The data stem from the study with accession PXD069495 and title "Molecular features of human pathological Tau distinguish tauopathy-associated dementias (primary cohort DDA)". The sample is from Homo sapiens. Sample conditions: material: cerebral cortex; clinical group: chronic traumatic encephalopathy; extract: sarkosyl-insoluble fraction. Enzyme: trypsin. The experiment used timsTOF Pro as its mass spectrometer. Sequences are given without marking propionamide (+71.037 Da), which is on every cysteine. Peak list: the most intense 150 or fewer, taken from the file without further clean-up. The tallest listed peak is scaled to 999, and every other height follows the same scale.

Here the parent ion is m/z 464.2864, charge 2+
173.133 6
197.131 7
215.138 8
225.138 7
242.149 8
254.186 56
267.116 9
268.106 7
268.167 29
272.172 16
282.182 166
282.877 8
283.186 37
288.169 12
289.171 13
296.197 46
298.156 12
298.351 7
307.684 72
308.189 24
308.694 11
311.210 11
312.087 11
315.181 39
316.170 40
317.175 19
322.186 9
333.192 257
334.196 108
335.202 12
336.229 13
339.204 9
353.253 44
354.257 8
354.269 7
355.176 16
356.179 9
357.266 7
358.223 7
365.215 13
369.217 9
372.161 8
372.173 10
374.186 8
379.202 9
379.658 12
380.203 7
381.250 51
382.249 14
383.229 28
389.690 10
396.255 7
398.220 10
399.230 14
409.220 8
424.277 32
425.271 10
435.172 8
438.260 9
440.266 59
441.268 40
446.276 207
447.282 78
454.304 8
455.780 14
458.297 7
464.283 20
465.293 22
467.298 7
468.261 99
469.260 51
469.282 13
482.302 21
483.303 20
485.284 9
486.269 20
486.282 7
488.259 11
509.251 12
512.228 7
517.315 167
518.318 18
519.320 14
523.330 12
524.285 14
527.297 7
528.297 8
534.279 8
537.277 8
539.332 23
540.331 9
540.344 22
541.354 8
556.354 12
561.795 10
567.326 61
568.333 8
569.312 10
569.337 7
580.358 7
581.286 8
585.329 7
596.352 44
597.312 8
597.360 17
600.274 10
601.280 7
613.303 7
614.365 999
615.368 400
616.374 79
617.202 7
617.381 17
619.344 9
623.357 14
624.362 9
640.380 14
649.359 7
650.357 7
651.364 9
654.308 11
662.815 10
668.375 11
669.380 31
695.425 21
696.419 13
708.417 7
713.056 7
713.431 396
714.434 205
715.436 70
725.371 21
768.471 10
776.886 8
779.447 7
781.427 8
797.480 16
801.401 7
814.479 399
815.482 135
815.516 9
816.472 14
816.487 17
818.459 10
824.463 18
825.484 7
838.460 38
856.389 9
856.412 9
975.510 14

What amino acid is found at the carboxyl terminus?
K, lysine.

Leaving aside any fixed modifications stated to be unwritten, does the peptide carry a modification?
Modifications to report: none.

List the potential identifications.
ITVPAIWK - high, 90%; or LTVPAIWK - very low, 10%
These differ only by I and L, which have the same mass.

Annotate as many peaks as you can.
614.37 y5, 615.37 y5 isotope, 814.48 y7, 713.43 y6, 333.19 y2, 446.28 y3, 714.43 y6 isotope, 517.32 y4, 282.18 internal PAI, 815.48 y7 isotope, 334.20 y2 isotope, 468.26 internal PAIW, 616.37 y5 2nd isotope, 447.28 y3 isotope, 307.68 y5 2+, 715.44 y6 2nd isotope, 469.26 internal PAIW isotope, 381.25 internal VPAI, 296.20 b3-H2O, 316.17 y2-NH3, 315.18 y2-H2O, 283.19 internal PAI isotope, 268.17 internal VPA, 482.30 b5, 464.28 precursor 2+, 317.18 y2-NH3 isotope, 518.32 y4 isotope, 617.38 y5 3rd isotope, 816.49 y7 2nd isotope, 399.23 y7-NH3 2+, 455.78 precursor-NH3 2+, 696.42 y6-NH3, 335.20 y2 2nd isotope, 215.14 b2, 454.30 a5, 197.13 b2-H2O

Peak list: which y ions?
y2, y3, y4, y5, y6 and y7.

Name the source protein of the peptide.
Heat shock 70 kDa protein 12A (HSPA12A, O43301), residues 201 to 208; it is shared, with other genes numbering 1.

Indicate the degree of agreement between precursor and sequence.
theoretical_mz=464.2867; error=-0.7 ppm.

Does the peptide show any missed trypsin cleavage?
Zero missed sites.